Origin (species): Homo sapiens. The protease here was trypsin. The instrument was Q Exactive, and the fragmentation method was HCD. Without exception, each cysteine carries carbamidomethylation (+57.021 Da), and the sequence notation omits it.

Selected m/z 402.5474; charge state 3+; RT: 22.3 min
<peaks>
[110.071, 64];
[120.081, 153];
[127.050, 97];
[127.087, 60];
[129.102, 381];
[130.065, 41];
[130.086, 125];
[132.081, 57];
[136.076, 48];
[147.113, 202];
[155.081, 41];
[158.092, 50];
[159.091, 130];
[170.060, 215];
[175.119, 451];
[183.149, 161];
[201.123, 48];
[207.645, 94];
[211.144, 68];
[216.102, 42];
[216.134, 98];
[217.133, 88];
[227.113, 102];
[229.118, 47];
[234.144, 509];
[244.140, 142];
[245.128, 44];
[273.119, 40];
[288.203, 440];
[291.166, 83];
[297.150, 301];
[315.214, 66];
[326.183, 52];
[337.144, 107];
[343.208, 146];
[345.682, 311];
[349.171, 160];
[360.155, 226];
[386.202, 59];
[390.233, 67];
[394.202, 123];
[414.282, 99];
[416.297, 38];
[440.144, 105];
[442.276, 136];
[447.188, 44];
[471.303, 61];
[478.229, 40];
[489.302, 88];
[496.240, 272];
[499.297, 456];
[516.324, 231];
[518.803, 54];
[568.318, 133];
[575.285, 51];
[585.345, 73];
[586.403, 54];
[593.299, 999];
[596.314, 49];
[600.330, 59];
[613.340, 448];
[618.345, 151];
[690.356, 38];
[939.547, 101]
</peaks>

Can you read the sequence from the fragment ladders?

For precursor m/z 402.5474 and charge 3+: neutral mass 1204.620 Da.

y fragments, read from the C-terminus, starting with one water and one proton (19.018):
y1 147.113: +128.095 = K
y2 234.144: +87.031 = S
y3 349.171: +115.027 = D
y4 496.240: +147.069 = F
MH+ exceeds the last y ion by 709.39, corresponding to unidentified residues

b series (read from the N-terminus; start 1.007, a proton):
b2 244.140: +243.133 = a mass that would fit D + K, or R + S
b3 343.208: +99.068 = V
b4 442.276: +99.068 = V
b5 499.297: +57.021 = G
b6 613.340: +114.043 = N

Between the cleavages of b 613.340 and y 496.240, by the precursor mass: 97.05 = P

These steps get as far as (243.133 Da)VVGNPFDSK, leaving the gaps open.

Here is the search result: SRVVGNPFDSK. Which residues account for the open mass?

SR weighs 243.133, for the gap of 243.133.
The peptide's calculated mass is 1204.620 Da.

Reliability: secure
Assigned peaks: y2 = 234.144 | b5 = 499.297 | b6 = 613.340 | y1-H2O = 129.102 | y5++ = 297.150 | y4 = 496.240 | int. PFD = 360.155 | y1 = 147.113 | y3 = 349.171 | immonium F = 120.081 | b3 = 343.208 | b2 = 244.140 | b4 = 442.276 | y1-NH3 = 130.086 | b2-NH3 = 227.113 | a4 = 414.282 | y2-H2O = 216.134 | int. PF-CO = 217.133 | a6 = 585.345 | a3 = 315.214 | a5 = 471.303 | b3-NH3 = 326.183 | y5-H2O = 575.285 | b6-NH3 = 596.314 | int. PFDS = 447.188 | int. PF = 245.128 | y4-H2O = 478.229